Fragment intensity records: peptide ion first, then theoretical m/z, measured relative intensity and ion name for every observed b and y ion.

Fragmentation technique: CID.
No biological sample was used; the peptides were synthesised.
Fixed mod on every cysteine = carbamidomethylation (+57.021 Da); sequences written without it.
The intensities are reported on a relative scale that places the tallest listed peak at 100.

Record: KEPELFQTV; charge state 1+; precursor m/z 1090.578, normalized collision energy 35
347.193|1% y3
355.198|1% b3
484.240|8% b4
494.261|2% y4
597.324|24% b5
607.345|3% y5
736.388|1% y6
744.393|37% b6
833.440|100% y7
872.451|41% b7
962.483|6% y8
973.499|42% b8

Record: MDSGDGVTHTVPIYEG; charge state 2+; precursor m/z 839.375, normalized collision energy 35
247.075|1% b2
334.107|1% b3
368.145|12% y3
391.128|1% b4
458.232|1% y8(2+)
481.229|1% y4
501.203|1% b10(2+)
506.155|1% b5
550.737|1% b11(2+)
558.290|1% y10(2+)
563.177|1% b6
578.282|65% y5
599.264|1% b12(2+)
644.314|2% y12(2+)
655.806|3% b13(2+)
662.245|2% b7
672.825|1% y13(2+)
677.350|2% y6
716.341|2% y14(2+)
737.338|23% b14(2+)
763.293|1% b8
773.855|1% y15(2+)
778.398|2% y7
801.859|42% b15(2+)
900.352|1% b9
915.457|2% y8
1001.399|2% b10
1016.505|5% y9
1100.468|100% b11
1115.573|1% y10
1172.595|3% y11
1197.521|1% b12
1287.622|1% y12
1310.604|27% b13
1344.643|1% y13
1431.675|1% y14
1473.668|6% b14
1546.702|1% y15

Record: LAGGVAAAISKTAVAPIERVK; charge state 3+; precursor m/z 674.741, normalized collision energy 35
242.150|1% b3
246.181|1% y2
266.166|1% y4(2+)
299.171|2% b4
322.708|1% y5(2+)
371.235|11% y6(2+)
398.240|5% b5
402.282|2% y3
406.753|4% y7(2+)
456.287|2% y8(2+)
469.277|2% b6
470.285|1% b11(2+)
491.806|1% y9(2+)
520.809|1% b12(2+)
531.325|2% y4
540.314|4% b7
542.330|3% y10(2+)
556.327|3% b13(2+)
605.861|5% b14(2+)
606.377|5% y11(2+)
611.351|5% b8
641.380|3% b15(2+)
644.409|3% y5
649.893|4% y12(2+)
689.906|1% b16(2+)
706.435|6% y13(2+)
724.435|3% b9
741.462|41% y6
746.448|1% b17(2+)
777.472|27% y15(2+)
811.467|1% b10
812.991|100% y16(2+)
862.525|6% y17(2+)
889.020|1% b19(2+)
891.036|9% y18(2+)
911.567|7% y8
919.547|90% y19(2+)
938.554|3% b20(2+)
939.562|1% b11
955.065|18% y20(2+)
982.604|2% y9
1040.610|1% b12
1083.652|2% y10
1111.647|2% b13
1210.715|2% b14
1211.747|1% y11
1281.753|3% b15
1298.779|1% y12

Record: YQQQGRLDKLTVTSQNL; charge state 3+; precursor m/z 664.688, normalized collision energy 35
246.145|9% y2
292.129|7% b2
374.203|4% y3
381.188|2% b6(2+)
420.188|3% b3
461.235|5% y4
495.244|7% b8(2+)
502.293|2% y9(2+)
548.246|12% b4
559.291|20% b9(2+)
562.283|16% y5
605.268|8% b5
615.833|45% b10(2+)
661.352|1% y6
694.399|4% y12(2+)
715.891|37% b12(2+)
722.910|6% y13(2+)
761.369|5% b6
762.399|3% y7
766.415|23% b13(2+)
786.939|9% y14(2+)
809.931|11% b14(2+)
850.968|33% y15(2+)
873.960|100% b15(2+)
874.453|100% b7
989.480|4% b8
1003.578|3% y9
1117.575|5% b9
1118.605|4% y10
1230.659|1% b10
1231.689|1% y11

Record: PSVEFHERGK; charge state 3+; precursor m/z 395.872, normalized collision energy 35
147.113|1% y1
180.621|1% y3(2+)
185.092|4% b2
204.134|1% y2
245.143|1% y4(2+)
284.160|2% b3
313.672|5% y5(2+)
349.169|6% b6(2+)
360.235|4% y3
387.206|39% y6(2+)
413.203|10% b4
451.728|7% y7(2+)
489.278|9% y4
491.741|2% b8(2+)
501.262|40% y8(2+)
520.251|3% b9(2+)
544.778|100% y9(2+)
560.271|2% b5
626.337|3% y5
697.330|1% b6
773.405|1% y6
826.373|1% b7
902.448|1% y7

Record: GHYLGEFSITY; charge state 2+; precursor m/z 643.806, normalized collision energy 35
182.081|2% y1
195.088|1% b2
283.129|58% y2
329.153|1% b6(2+)
358.151|3% b3
396.213|3% y3
402.687|1% b7(2+)
446.203|1% b8(2+)
471.235|7% b4
483.245|7% y4
502.745|7% b9(2+)
528.257|2% b5
553.269|100% b10(2+)
615.295|3% y10(2+)
630.313|10% y5
657.299|14% b6
759.356|1% y6
804.367|19% b7
816.377|4% y7
891.400|11% b8
929.461|2% y8
1004.484|73% b9
1092.525|1% y9
1105.531|25% b10

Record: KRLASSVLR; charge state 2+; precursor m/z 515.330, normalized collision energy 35
175.119|72% y1
235.166|4% b4(2+)
237.655|1% y4(2+)
281.171|1% y5(2+)
285.203|26% b2
288.203|27% y2
322.198|7% b6(2+)
371.732|17% b7(2+)
373.232|5% y7(2+)
387.271|15% y3
398.287|16% b3
428.274|19% b8(2+)
451.283|75% y8(2+)
469.325|28% b4
556.357|11% b5
561.336|14% y5
632.373|28% y6
643.389|16% b6
742.457|33% b7
745.457|100% y7
855.541|51% b8
901.558|2% y8

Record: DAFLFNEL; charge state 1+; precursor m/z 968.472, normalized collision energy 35
334.140|7% b3
375.187|2% y3
447.224|11% b4
522.256|12% y4
594.292|26% b5
635.340|14% y5
708.335|14% b6
782.408|16% y6
837.378|100% b7
853.445|1% y7

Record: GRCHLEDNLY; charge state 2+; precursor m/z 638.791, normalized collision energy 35
182.081|1% y1
214.130|1% b2
295.165|3% y2
312.655|1% b5(2+)
374.160|1% b3
377.177|1% b6(2+)
409.208|4% y3
434.690|3% b7(2+)
452.214|1% y7(2+)
491.712|41% b8(2+)
511.219|4% b4
524.235|5% y4
532.229|1% y8(2+)
548.254|100% b9(2+)
610.280|3% y9(2+)
624.303|9% b5
653.278|1% y5
753.346|6% b6
766.362|1% y6
868.373|7% b7
903.421|1% y7
982.416|4% b8
1063.451|1% y8
1095.500|1% b9

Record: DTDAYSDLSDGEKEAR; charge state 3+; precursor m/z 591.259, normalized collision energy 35
175.119|1% y1
217.082|8% b2
246.156|3% y2
252.150|1% y4(2+)
332.109|9% b3
345.182|2% y6(2+)
375.199|2% y3
402.696|1% y7(2+)
403.146|13% b4
446.212|4% y8(2+)
503.294|3% y4
560.267|12% y10(2+)
566.209|21% b5
603.784|53% y11(2+)
632.336|1% y5
653.241|2% b6
685.315|87% y12(2+)
689.358|2% y6
699.289|1% b13(2+)
720.834|32% y13(2+)
763.810|7% b14(2+)
768.268|1% b7
778.347|100% y14(2+)
799.329|4% b15(2+)
804.385|1% y7
881.352|3% b8
891.417|1% y8
968.384|1% b9
1083.411|1% b10
1140.433|1% b11

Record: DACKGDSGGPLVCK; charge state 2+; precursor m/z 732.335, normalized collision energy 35
307.143|34% y2
347.102|20% b3
367.642|1% b7(2+)
406.212|13% y3
409.215|1% y8(2+)
424.664|2% b9(2+)
473.190|2% b10(2+)
475.197|3% b4
495.240|1% y10(2+)
519.296|2% y4
529.732|3% b11(2+)
532.218|6% b5
559.287|16% y11(2+)
579.266|1% b12(2+)
616.349|12% y5
639.302|36% y12(2+)
647.245|38% b6
659.282|1% b13(2+)
673.370|9% y6
674.821|57% y13(2+)
791.299|2% b8
817.424|47% y8
848.320|5% b9
932.451|12% y9
945.373|1% b10
989.472|100% y10
1058.457|13% b11
1117.567|19% y11
1157.526|46% b12
1277.598|1% y12
1317.556|5% b13